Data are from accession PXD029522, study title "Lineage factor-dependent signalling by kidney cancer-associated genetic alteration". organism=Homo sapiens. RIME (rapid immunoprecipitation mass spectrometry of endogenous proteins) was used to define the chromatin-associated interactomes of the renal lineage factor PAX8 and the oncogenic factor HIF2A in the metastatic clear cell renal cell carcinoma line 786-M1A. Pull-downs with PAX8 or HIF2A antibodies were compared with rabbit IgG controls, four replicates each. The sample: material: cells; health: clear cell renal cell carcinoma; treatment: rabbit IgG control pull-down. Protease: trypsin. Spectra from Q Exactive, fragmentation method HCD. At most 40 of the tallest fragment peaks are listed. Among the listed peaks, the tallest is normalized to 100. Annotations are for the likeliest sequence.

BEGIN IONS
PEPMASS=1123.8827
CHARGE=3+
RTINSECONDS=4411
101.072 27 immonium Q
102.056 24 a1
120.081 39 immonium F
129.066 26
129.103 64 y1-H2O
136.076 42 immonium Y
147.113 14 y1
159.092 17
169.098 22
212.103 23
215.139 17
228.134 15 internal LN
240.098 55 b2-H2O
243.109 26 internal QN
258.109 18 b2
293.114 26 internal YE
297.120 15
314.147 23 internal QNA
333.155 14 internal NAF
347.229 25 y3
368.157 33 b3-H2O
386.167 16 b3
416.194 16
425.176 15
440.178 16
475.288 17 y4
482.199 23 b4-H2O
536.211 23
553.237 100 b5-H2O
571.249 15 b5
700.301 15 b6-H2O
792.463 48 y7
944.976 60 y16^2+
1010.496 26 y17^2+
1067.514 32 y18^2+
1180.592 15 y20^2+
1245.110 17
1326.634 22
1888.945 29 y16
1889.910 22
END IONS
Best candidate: EQQNAFYEILNMPN(+0.98)LNEEQRN(+0.98)GFIQSLK, 40% or EQQNAFYEILNMPNLN(+0.98)EEQRN(+0.98)GFIQSLK, 30% or EQQNAFYEILNMPNLNEEQ(+0.98)RN(+0.98)GFIQSLK, 10%
The peaks do not settle the modification site.
From protein: Immunoglobulin G-binding protein A (spa, P38507) | Precursor neutral mass: 3368.626 Da